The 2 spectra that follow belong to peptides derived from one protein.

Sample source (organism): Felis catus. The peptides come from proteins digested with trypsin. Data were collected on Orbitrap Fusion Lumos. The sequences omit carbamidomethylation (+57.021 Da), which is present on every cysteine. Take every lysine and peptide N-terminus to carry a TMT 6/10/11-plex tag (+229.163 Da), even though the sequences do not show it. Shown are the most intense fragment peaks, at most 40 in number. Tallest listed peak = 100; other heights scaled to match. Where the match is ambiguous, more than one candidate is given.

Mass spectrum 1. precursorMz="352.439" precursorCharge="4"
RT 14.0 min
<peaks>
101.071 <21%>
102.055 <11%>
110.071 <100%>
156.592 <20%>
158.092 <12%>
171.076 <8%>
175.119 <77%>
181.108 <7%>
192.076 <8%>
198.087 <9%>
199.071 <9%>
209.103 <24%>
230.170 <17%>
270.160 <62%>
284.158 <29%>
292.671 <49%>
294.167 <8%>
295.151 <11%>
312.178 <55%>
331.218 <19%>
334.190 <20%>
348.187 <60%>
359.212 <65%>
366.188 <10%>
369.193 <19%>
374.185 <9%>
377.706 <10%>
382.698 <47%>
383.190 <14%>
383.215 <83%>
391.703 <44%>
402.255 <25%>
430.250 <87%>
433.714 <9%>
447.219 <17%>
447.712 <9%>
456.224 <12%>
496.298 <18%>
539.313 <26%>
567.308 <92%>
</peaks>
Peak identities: y1+ +R = 175.119, y2+ +H = 312.178, y2++ = 156.592, y3+ +A = 383.215, y4+ +I = 496.298, b1+ +E = 359.212, b2+ +A = 430.250, b3+ +H = 567.308, b3++ = 284.158, b4++ +Q = 348.187, b5++ +S = 391.703, b6++ +E = 456.224, y1-NH3+ = 158.092, y2-H2O+ = 294.167, y2-NH3+ = 295.151, y3-NH3+ = 366.188, b5-H2O++ = 382.698, b5-NH3++ = 383.190, b6-H2O++ = 447.219, b6-NH3++ = 447.712, a1+ = 331.218, a2+ = 402.255, a3+ = 539.313, internal-AH-CO = 181.108, internal-AH = 209.103, immonium Q = 101.071, immonium E = 102.055, immonium H = 110.071, intact tag = 230.170
ID: EAHQSEIAHR
ID confidence: near certain

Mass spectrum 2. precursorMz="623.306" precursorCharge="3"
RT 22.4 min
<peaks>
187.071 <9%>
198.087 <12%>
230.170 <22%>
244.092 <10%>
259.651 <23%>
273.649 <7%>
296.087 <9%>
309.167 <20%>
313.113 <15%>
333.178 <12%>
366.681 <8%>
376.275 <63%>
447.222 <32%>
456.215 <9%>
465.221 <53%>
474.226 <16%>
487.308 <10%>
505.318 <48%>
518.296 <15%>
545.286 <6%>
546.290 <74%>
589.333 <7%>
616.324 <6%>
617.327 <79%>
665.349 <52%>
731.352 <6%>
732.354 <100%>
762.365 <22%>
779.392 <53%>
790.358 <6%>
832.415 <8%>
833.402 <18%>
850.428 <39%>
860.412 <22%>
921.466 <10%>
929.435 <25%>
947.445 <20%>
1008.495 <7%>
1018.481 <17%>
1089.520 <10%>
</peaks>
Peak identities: y1+ +K = 376.275, y2+ +E = 505.318, y3+ +C = 665.349, y3++ = 333.178, y4+ +N = 779.392, y5+ +A = 850.428, y6+ +A = 921.466, y7+ +S = 1008.495, b2+ +GC = 447.222, b3+ +V = 546.290, b4+ +A = 617.327, b5+ +D = 732.354, b6+ +Q = 860.412, b7+ +S = 947.445, b8+ +A = 1018.481, b9+ +A = 1089.520, y2-H2O+ = 487.308, y4-NH3+ = 762.365, y5-H2O+ = 832.415, y5-NH3+ = 833.402, b7-H2O+ = 929.435, a3+ = 518.296, a4+ = 589.333, internal-AD = 187.071, internal-DQ = 244.092, intact tag = 230.170
ID: GCVADQSAANCEK
ID confidence: near certain

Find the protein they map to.
Albumin (ALB, P49064).

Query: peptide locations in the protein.
EAHQSEIAHR (25-34), GCVADQSAANCEK (76-88).

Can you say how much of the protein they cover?
The protein has 608 residues and they cover 23 of them (4%).